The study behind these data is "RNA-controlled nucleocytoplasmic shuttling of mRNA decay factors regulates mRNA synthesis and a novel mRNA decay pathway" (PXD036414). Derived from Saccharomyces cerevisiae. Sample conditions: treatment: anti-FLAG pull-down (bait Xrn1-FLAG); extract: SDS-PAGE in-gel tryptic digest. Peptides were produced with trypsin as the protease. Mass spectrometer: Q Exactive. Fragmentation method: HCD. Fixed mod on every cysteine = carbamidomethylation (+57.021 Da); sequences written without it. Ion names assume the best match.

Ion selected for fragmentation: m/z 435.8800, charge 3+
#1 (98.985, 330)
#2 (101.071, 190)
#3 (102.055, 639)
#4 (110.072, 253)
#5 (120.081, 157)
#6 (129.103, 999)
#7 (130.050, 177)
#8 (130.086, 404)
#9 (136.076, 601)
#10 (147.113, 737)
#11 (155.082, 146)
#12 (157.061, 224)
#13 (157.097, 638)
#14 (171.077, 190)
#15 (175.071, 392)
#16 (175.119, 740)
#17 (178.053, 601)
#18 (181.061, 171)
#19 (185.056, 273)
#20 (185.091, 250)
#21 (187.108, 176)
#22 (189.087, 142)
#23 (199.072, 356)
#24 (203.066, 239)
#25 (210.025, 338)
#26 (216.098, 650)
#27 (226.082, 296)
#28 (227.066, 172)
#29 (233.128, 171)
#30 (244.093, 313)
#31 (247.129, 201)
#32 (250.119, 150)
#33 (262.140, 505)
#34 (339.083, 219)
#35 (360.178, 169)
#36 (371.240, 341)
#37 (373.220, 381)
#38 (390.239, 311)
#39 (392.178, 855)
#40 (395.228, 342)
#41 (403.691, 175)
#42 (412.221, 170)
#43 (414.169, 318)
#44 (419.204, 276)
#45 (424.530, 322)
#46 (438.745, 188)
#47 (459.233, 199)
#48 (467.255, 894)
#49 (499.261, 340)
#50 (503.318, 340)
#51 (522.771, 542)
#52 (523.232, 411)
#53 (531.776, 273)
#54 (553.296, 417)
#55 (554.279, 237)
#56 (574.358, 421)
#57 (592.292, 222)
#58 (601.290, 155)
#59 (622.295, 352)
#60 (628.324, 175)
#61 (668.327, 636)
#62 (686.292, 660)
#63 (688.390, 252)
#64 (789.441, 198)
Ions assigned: 147.113 (y1+); 262.140 (y2+); 390.239 (y3+); 503.318 (y4+); 574.358 (y5+); 688.390 (y6+); 789.441 (y7+); 395.228 (y7++); 438.745 (y8++); 467.255 (y9++); 531.776 (y10++); 244.093 (b2+); 129.103 (y1-H2O+); 130.086 (y1-NH3+); 187.108 (y3-NH3++); 522.771 (y10-H2O++); 226.082 (b2-H2O+); 227.066 (b2-NH3+); 216.098 (a2+); 102.055 (imm(E))
Interpretation: NEEGSTNALKDK [confident]
Modified residues: none | Calculated monoisotopic mass: 1304.6208 Da | Intensity explained: 38% | Protein: Nucleolar protein 13 (NOP13, P53883) | Position in protein: 289-300 | Taxon: Saccharomyces cerevisiae